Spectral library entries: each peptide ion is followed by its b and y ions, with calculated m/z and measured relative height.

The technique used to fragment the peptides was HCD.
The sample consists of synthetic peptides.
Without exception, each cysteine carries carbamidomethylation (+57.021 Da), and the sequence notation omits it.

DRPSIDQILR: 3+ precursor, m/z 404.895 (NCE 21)
* 175.119   25 = y1
* 201.147   4 = y3++
* 228.614   4 = b4++
* 265.176   4 = y4++
* 272.135   21 = b2
* 285.156   6 = b5++
* 288.203   100 = y2
* 322.690   19 = y5++
* 342.669   26 = b6++
* 401.287   91 = y3
* 406.698   12 = b7++
* 456.220   87 = b4
* 471.274   4 = y8++
* 529.346   62 = y4
* 569.304   71 = b5
* 644.373   57 = y5
* 684.331   37 = b6
* 812.390   33 = b7

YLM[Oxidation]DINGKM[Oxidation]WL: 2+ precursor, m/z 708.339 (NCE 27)
* 132.102   10 = y1
* 277.155   70 = b2
* 318.181   59 = y2
* 424.190   37 = b3
* 465.217   27 = y3
* 539.217   75 = b4
* 549.752   13 = b9++
* 570.265   36 = y9++
* 593.312   19 = y4
* 626.807   18 = y10++
* 642.791   28 = b10++
* 650.333   58 = y5
* 652.301   36 = b5
* 764.376   100 = y6
* 766.344   15 = b6
* 823.365   11 = b7
* 877.460   29 = y7
* 951.460   36 = b8
* 992.487   65 = y8
* 1098.496   63 = b9
* 1139.522   73 = y9
* 1252.606   4 = y10
* 1284.575   5 = b10

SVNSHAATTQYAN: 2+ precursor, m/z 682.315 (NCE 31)
* 133.061   25 = y1
* 187.108   13 = b2
* 204.098   13 = y2
* 301.151   4 = b3
* 367.161   15 = y3
* 435.209   7 = b9++
* 499.239   43 = b10++
* 525.242   13 = b5
* 580.770   27 = b11++
* 596.279   25 = b6
* 616.289   6 = b12++
* 667.316   34 = b7
* 768.352   31 = y7
* 869.411   15 = b9
* 997.470   100 = b10
* 1160.533   21 = b11

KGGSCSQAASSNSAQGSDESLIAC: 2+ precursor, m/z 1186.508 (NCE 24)
* 179.048   9 = y1
* 250.086   18 = y2
* 363.170   18 = y3
* 776.336   18 = b8
* 847.373   36 = b9
* 905.369   18 = b19++
* 934.405   18 = b10
* 948.885   18 = b20++
* 951.409   9 = y9
* 1005.427   55 = b21++
* 1021.437   9 = b11
* 1061.969   100 = b22++
* 1079.467   27 = y10
* 1097.487   55 = b23++
* 1135.480   18 = b12
* 1150.505   9 = y11
* 1293.549   18 = b14
* 1421.607   36 = b15